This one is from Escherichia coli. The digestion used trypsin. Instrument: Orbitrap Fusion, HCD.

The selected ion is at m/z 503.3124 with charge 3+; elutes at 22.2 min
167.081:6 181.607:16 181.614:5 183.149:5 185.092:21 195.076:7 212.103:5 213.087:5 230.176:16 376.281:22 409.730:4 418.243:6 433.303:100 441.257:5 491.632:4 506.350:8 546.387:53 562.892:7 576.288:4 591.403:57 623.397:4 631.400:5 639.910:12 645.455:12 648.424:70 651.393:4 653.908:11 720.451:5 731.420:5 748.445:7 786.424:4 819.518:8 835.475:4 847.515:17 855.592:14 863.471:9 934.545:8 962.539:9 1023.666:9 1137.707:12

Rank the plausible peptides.
1. DPNGIRPLVLGK(tmt) (99%)

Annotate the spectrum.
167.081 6 unknown
181.607 16 unknown
181.614 5 unknown
183.149 5 unknown
185.092 21 a2+
195.076 7 b2-H2O+
212.103 5 internal PN
213.087 5 b2+
230.176 16 unknown
376.281 22 y1+
409.730 4 unknown
418.243 6 unknown
433.303 100 y2+
441.257 5 internal NGIR
491.632 4 unknown
506.350 8 y7++
546.387 53 y3+
562.892 7 y8++
576.288 4 unknown
591.403 57 y9++
623.397 4 unknown
631.400 5 unknown
639.910 12 y10-NH3++
645.455 12 y4+
648.424 70 y10++
651.393 4 unknown
653.908 11 unknown
720.451 5 unknown
731.420 5 unknown
748.445 7 unknown
786.424 4 unknown
819.518 8 unknown
835.475 4 unknown
847.515 17 unknown
855.592 14 y6+
863.471 9 b8+
934.545 8 a9+
962.539 9 b9+
1023.666 9 unknown
1137.707 12 unknown

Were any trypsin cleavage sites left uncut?
No.

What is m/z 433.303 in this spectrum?
The peak at m/z 433.303 belongs to y2+, i.e. the last 2 residues (GK), charge 1+.

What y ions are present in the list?
y1, y2, y3, y4, y6, y7, y8, y9 and y10.